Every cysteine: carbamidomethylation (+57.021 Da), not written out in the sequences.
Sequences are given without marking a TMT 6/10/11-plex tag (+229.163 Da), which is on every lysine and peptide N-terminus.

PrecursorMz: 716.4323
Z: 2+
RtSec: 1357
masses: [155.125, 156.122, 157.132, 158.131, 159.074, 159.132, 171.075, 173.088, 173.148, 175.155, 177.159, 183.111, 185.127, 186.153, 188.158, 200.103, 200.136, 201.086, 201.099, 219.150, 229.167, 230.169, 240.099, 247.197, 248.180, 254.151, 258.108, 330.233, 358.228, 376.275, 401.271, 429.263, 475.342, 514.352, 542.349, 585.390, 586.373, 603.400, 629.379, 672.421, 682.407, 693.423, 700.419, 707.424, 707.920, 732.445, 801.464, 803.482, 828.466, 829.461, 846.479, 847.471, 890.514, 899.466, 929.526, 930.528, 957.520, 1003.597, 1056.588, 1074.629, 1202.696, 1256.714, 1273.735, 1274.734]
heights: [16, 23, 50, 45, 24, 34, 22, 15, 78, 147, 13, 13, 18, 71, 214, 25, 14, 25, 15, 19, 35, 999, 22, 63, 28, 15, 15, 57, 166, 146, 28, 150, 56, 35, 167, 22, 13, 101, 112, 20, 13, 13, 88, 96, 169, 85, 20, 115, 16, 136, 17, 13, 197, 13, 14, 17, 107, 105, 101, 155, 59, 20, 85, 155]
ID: QALSAEQVK, probability 99%
Molecular formula: C57[13C]8H112N14[15N]2O19 | Calculated mass: 1430.8499 Da | Explained intensity: 73% | Cleavages seen: 8 of 8 | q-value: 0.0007 | Measured neutral mass: 1430.850 Da | Residues the ladder does not order: none
Peak assignments:
- 376.275: y1
- 475.342: y2
- 603.400: y3
- 732.445: y4
- 803.482: y5
- 890.514: y6
- 1003.597: y7
- 1074.629: y8
- 358.228: b1
- 429.263: b2
- 542.349: b3
- 629.379: b4
- 700.419: b5
- 829.461: b6
- 957.520: b7
- 1056.588: b8
- 585.390: y3-H2O
- 586.373: y3-NH3
- 682.407: b5-H2O
- 330.233: a1
- 401.271: a2
- 514.352: a3
- 672.421: a5
- 801.464: a6
- 929.526: a7
- 707.424: precursor-H2O²⁺
- 707.920: precursor-NH3²⁺
- 157.132: internal AL-CO
- 159.074: internal SA
- 185.127: internal AL
- 201.086: internal AE
- 240.099: internal EQ-H2O
- 258.108: internal EQ
- 230.169: intact tag

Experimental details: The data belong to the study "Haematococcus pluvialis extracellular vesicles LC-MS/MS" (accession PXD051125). EVs isolated from culture medium; proteins extracted with an exosome protein kit, reduced with DTT, alkylated with iodoacetamide, trypsin digested, C18 desalted, TMT labelled, HPLC fractionated, LC-MS/MS, MaxQuant. The sample: organism: Haematococcus pluvialis; material: extracellular vesicles from culture medium; treatment: high light (350 µmol/m2/s) and sodium acetate (45 mM) stress; extract: exosome protein extraction kit, tryptic peptides; method: TMT labelling, HPLC fractionation, LC-MS/MS. Protease for the digest: trypsin.